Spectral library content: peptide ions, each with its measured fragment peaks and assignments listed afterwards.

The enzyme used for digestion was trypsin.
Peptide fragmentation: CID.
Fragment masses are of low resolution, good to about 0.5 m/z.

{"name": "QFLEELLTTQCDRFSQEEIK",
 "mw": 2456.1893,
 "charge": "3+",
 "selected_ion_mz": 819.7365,
 "ions": [[372.06, 633], [501.15, 303], [518.49, 554], [519.24, 327], [627.92, 541, "y10++"], [629.21, 319], [630.17, 536], [631.14, 295], [632.48, 453], [633.67, 9999], [690.82, 1177], [691.83, 635], [728.13, 526], [742.42, 1429, "y12++ or b6-H2O"], [743.28, 1171], [744.33, 300], [769.15, 487], [781.17, 403], [787.15, 287], [792.99, 4060, "y13++"], [793.89, 512], [798.25, 460], [799.25, 512], [801.04, 2457], [802.04, 1647], [803.05, 291], [807.64, 1267], [808.48, 829], [809.90, 512], [813.78, 515], [849.51, 3686, "y14++"], [850.47, 926], [879.98, 290], [897.89, 305], [906.08, 2676, "y15++"], [907.01, 1390], [921.46, 312], [946.95, 288], [948.19, 284], [948.86, 431], [949.93, 466], [961.53, 482], [967.61, 306], [970.60, 3237, "y16++ or b16++"], [971.48, 1268], [972.62, 541], [999.23, 545], [1000.20, 391], [1008.92, 378], [1026.12, 720], [1035.16, 2844, "y17++ or b17++"], [1036.11, 848], [1040.58, 363], [1041.35, 406], [1056.61, 302], [1090.63, 2148, "b18-H2O++"], [1091.63, 4885, "y18++"], [1092.53, 1163], [1120.68, 523], [1146.98, 709], [1147.99, 564], [1380.55, 2228], [1381.56, 1194], [1403.50, 289]]}
Match confidence: confident, 99%